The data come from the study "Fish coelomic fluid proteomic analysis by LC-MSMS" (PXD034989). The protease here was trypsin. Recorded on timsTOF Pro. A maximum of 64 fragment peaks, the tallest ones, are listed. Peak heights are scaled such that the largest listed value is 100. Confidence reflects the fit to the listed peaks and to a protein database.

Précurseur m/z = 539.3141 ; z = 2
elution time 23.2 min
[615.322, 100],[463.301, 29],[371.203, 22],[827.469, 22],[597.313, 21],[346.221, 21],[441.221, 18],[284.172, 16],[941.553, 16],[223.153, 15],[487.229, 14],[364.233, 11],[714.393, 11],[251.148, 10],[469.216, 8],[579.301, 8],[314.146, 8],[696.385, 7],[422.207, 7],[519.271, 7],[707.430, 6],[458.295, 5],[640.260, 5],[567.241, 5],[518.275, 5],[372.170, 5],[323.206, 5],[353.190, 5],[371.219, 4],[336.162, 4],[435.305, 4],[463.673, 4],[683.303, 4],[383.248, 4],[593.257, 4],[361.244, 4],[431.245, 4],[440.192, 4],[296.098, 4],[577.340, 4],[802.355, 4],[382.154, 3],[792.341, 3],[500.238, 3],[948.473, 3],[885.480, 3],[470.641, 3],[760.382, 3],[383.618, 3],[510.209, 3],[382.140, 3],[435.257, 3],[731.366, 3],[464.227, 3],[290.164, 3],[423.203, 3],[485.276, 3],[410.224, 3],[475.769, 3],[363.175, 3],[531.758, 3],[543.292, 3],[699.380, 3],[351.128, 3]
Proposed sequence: HILVPFSHK
Chance of being right: 99%
Cleavages seen: 6 of 8
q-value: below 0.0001
Neutral mass: 1076.614 Da
Order not fixed by the main ion series: H1-I2, H8-K9
Fragment ions:
- a_2, 223.153
- b_2, 251.148
- y_2, 284.172
- b_3-H2O, 346.221
- y_3-H2O, 353.190
- b_3, 364.233
- y_3, 371.203
- a_4, 435.305
- b_4, 463.301
- internal PFSH, 469.216
- y_4, 518.275
- y_5-H2O, 597.313
- y_5, 615.322
- y_6-H2O, 696.385
- b_6, 707.430
- y_6, 714.393
- y_7, 827.469